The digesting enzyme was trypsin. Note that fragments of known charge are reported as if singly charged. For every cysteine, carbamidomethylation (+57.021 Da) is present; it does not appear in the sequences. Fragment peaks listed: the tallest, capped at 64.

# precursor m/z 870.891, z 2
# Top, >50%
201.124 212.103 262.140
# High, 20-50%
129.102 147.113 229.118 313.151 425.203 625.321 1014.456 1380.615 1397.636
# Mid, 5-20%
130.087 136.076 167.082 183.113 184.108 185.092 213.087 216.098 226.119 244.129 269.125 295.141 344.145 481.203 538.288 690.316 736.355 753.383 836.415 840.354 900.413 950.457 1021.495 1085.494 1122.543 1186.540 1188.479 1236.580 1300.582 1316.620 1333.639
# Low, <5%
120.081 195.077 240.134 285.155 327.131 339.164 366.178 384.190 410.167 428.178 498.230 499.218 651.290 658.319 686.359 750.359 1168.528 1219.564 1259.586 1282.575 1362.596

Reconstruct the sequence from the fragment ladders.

The precursor at m/z 870.891, charge 2+, has a neutral mass of 1739.767 Da.

Stepping through the y ions from the C-terminus, beginning from water plus a proton (19.018):
y1 147.113: +128.095 = K
y2 262.140: +115.027 = D
y3 425.203: +163.063 = Y
y4 538.288: +113.085 = L/I
y5 625.321: +87.033 = S
y6 753.383: +128.062 = Q
y7 900.413: +147.030 = M(+15.99)
y8 1014.456: +114.043 = N
y9 1085.494: +71.038 = A
y10 1186.540: +101.046 = T
y11 1300.582: +114.042 = N
y12 1397.636: +97.054 = P
Subtracting the last y ion from MH+: 343.14 = a stretch of undetermined residues

b series (read from the N-terminus; start 1.007, a proton):
b2 229.118: +228.111 = perhaps D + L/I, or E + V, or M + P (order unknown)
b3 344.145: +115.027 = D

Together the steps give [228.111 Da]DPNTANM(+15.99)QSLYDK, with each open stretch written as its mass. L = Leu or Ile.

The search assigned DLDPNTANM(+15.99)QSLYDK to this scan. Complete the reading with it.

228.111 = DL (calculated 228.111)
Whole peptide: calculated 1739.767 Da, measured 1739.767.

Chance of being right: 99%
Ion assignments:
y(1)-H2O+ 129.102
y(1)-NH3+ 130.087
imm(Y) 136.076
y(1)+ 147.113
internal PN-CO 184.108
internal DP-CO 185.092
a(2)+ 201.124
internal PN 212.103
internal DP 213.087
internal NT 216.098
b(2)+ 229.118
y(2)-H2O+ 244.129
y(2)+ 262.140
internal PNT-H2O 295.141
internal PNT 313.151
internal DPN 327.131
b(3)+ 344.145
internal PNTA 384.190
y(3)+ 425.203
internal DPNT 428.178
internal PNTAN 498.230
y(8)-NH3++ 499.218
y(4)+ 538.288
y(5)+ 625.321
y(12)-H2O++ 690.316
y(6)-NH3+ 736.355
y(6)+ 753.383
y(7)-CH4SO+ 836.415
y(7)+ 900.413
y(8)-CH4SO+ 950.457
y(8)+ 1014.456
y(9)-CH4SO+ 1021.495
y(9)+ 1085.494
y(10)-CH4SO+ 1122.543
y(10)-H2O+ 1168.528
y(10)+ 1186.540
y(11)-CH4SO+ 1236.580
y(11)-H2O+ 1282.575
y(11)+ 1300.582
y(12)-CH4SO+ 1333.639
y(12)-NH3+ 1380.615
y(12)+ 1397.636